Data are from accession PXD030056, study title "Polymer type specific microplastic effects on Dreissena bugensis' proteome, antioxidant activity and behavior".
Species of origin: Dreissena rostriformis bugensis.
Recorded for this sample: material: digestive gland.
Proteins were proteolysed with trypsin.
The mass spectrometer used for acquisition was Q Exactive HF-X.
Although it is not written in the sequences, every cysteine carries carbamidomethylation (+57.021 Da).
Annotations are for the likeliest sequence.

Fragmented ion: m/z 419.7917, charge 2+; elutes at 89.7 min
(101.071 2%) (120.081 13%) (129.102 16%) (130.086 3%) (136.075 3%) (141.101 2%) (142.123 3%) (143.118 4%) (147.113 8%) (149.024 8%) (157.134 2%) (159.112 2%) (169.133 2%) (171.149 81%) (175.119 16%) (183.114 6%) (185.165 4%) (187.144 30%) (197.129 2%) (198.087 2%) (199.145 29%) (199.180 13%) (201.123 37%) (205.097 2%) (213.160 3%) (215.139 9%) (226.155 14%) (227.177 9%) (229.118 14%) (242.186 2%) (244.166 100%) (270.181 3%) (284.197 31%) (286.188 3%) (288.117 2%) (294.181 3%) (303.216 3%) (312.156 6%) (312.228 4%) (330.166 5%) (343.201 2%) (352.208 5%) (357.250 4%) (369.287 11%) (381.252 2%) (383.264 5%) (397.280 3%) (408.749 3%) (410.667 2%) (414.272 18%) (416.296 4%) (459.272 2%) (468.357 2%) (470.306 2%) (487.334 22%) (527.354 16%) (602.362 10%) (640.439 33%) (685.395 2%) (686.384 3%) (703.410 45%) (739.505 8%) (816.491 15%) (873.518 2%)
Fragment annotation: 147.113 y1 +K, 244.166 y2 +P, 357.250 y3 +L, 414.272 y4 +G, 527.354 y5 +I, 640.439 y6 +L, 739.505 y7 +V, 199.145 b2 +VV, 312.228 b3 +L, 129.102 y1-H2O, 130.086 y1-NH3, 226.155 y2-H2O, 171.149 a2, 185.165 int VL-CO, 199.180 int LI-CO, 213.160 int VL, 227.177 int LI, 284.197 int LIG, 381.252 int IGLP, 383.264 int VLIG, 397.280 int LIGL
Putative IDs:
- VVLIGLPK (high, 99%)
Modified residues: none; Precursor error: +0.1 ppm; Intensity explained: 56%; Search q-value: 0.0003; Residues whose order the peaks leave open: none